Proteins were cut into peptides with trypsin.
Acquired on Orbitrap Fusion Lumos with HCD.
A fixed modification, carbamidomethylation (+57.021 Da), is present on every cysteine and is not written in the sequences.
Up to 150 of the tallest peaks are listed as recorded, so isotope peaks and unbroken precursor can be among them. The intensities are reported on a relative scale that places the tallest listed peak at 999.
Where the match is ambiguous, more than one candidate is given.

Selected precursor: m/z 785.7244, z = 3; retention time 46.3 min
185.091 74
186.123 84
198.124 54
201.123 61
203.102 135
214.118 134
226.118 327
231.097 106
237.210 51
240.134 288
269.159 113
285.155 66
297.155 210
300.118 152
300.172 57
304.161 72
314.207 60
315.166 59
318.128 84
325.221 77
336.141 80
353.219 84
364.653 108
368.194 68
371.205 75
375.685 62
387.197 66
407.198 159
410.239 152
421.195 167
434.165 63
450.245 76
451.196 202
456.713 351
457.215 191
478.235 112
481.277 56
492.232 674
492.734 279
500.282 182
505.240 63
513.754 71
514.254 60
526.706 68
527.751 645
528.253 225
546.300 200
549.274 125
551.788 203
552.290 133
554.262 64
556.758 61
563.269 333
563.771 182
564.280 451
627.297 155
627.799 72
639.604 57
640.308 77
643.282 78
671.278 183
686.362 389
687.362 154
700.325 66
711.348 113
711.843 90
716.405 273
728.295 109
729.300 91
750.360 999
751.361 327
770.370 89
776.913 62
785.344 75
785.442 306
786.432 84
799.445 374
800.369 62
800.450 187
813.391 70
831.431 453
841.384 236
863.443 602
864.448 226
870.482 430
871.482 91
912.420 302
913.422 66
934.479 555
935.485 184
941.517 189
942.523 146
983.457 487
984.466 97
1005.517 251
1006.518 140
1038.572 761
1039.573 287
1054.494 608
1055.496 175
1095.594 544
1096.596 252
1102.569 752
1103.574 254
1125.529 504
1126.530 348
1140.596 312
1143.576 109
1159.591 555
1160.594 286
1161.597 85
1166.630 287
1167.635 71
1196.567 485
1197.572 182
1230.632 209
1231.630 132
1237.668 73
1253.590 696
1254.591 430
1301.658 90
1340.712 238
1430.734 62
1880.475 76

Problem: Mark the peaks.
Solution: 304.161 y2 +ER, 451.196 y3 +M(ox), 564.280 y4 +L, 750.360 y5 +W, 375.685 y5++, 863.443 y6 +L, 934.479 y7 +A, 1005.517 y8 +A, 1102.569 y9 +P, 551.788 y9++, 1159.591 y10 +G, 1230.632 y11 +A, 1301.658 y12 +A, 185.091 b2 +PS, 300.118 b3 +D, 671.278 b6 +YAH, 336.141 b6++, 728.295 b7 +G, 364.653 b7++, 841.384 b8 +L, 421.195 b8++, 912.420 b9 +A, 456.713 b9++, 983.457 b10 +A, 492.232 b10++, 1054.494 b11 +A, 527.751 b11++, 1125.529 b12 +A, 563.269 b12++, 1196.567 b13 +A, 1253.590 b14 +G, 627.297 b14++, 711.348 b16++ +PA, 387.197 y3-CH4SO, 434.165 y3-NH3, 500.282 y4-CH4SO, 686.362 y5-CH4SO, 799.445 y6-CH4SO, 870.482 y7-CH4SO, 941.517 y8-CH4SO, 1038.572 y9-CH4SO, 1095.594 y10-CH4SO, 1166.630 y11-CH4SO, 1237.668 y12-CH4SO, 554.262 b12-H2O++, 643.282 a6, 813.391 a8, 214.118 int. AAA, 226.118 int. AGP, 240.134 int. PAA, 285.155 int. AAAA, 297.155 int. AAGP, 300.172 int. LW, 353.219 int. PAAL, 371.205 int. ALW, 457.215 b9++ isotope, 492.734 b10++ isotope, 528.253 b11++ isotope, 552.290 y9++ isotope, 563.771 b12++ isotope, 627.799 b14++ isotope, 687.362 y5-CH4SO isotope, 711.843 b16++ isotope, 729.300 b7 isotope, 751.361 y5 isotope, 800.450 y6-CH4SO isotope, 864.448 y6 isotope, 871.482 y7-CH4SO isotope, 913.422 b9 isotope, 935.485 y7 isotope, 942.523 y8-CH4SO isotope, 984.466 b10 isotope, 1006.518 y8 isotope, 1039.573 y9-CH4SO isotope, 1055.496 b11 isotope, 1096.596 y10-CH4SO isotope, 1103.574 y9 isotope, 1126.530 b12 isotope, 1160.594 y10 isotope, 1161.597 y10 2nd isotope, 1167.635 y11-CH4SO isotope, 1197.572 b13 isotope, 1231.630 y11 isotope, 1254.591 b14 isotope

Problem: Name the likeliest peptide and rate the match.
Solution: PSDYAHGLAAAAAGPAALWLM(ox)ER
P(correct): 0.99
Also possible: none found